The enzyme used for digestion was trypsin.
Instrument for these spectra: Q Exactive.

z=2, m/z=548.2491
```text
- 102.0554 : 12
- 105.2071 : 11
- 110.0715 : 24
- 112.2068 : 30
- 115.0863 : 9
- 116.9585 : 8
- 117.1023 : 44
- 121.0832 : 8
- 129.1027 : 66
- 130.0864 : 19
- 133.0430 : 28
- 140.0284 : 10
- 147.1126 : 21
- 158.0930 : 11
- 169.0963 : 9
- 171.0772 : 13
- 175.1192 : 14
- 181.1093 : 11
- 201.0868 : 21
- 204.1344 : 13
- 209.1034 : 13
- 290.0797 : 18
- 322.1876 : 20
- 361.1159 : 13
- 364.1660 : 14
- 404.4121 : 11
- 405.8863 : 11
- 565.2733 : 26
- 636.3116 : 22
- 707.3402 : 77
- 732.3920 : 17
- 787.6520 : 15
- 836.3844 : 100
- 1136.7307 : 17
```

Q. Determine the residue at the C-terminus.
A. The residue is arginine (R).

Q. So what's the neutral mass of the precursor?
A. The value is 1094.484 Da, the product of (m/z − 1.00728) and 2.

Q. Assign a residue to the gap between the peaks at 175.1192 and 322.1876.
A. Difference 147.0684, in line with phenylalanine (F) (residue mass 147.0684).

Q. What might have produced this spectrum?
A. VC[Carbamidomethyl]EAAENFR, high, 99%

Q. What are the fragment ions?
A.
836.3844: y7
133.0430: immonium C(cam)
565.2733: y4
636.3116: y5
322.1876: y2
175.1192: y1
361.1159: internal-C[Carbamidomethyl]EA
102.0554: immonium E
158.0930: y1-NH3